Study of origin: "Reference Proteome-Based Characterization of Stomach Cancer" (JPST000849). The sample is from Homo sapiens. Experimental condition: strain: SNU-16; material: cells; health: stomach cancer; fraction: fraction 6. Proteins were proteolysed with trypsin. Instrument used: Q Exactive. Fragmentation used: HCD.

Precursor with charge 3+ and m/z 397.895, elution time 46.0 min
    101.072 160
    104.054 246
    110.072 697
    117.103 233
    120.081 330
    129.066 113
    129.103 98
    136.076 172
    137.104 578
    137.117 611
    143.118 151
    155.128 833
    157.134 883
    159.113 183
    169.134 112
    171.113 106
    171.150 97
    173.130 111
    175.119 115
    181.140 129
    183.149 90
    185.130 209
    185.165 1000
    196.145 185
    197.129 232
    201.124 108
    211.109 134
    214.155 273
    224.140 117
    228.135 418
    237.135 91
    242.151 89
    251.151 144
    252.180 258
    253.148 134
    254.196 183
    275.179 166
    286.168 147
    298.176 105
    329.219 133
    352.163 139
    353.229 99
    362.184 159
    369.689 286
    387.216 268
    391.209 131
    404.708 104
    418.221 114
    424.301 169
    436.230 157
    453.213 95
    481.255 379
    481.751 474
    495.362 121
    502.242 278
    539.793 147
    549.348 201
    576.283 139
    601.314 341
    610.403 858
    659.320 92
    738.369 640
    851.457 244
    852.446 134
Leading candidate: LVQIHVDTMK[+8.0142]
Confidence in the match: almost certain
Formula: C46[13C]6H90N12[15N]2O15S
Monoisotopic mass: 1190.6573 Da
Cleavages seen: 8 of 9
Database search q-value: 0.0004
Protein: Deoxynucleoside triphosphate triphosphohydrolase SAMHD1 (SAMHD1, Q9Y3Z3)
Location: 107-116
Protein's organism: Homo sapiens
Precursor neutral mass: 1190.663 Da
Residues whose order the peaks leave open: V2-Q3
Assigned peaks:
  101.072 imm Q
  104.054 imm M
  110.072 imm H
  137.117 y1-H2O
  155.128 y1
  185.165 a2
  286.168 y2
  352.163 int HVD
  369.689 y6^2
  387.216 y3
  453.213 int HVDT
  481.255 y8-H2O^2
  481.751 y8-NH3^2
  502.242 y4
  539.793 y9^2
  601.314 y5
  738.369 y6
  851.457 y7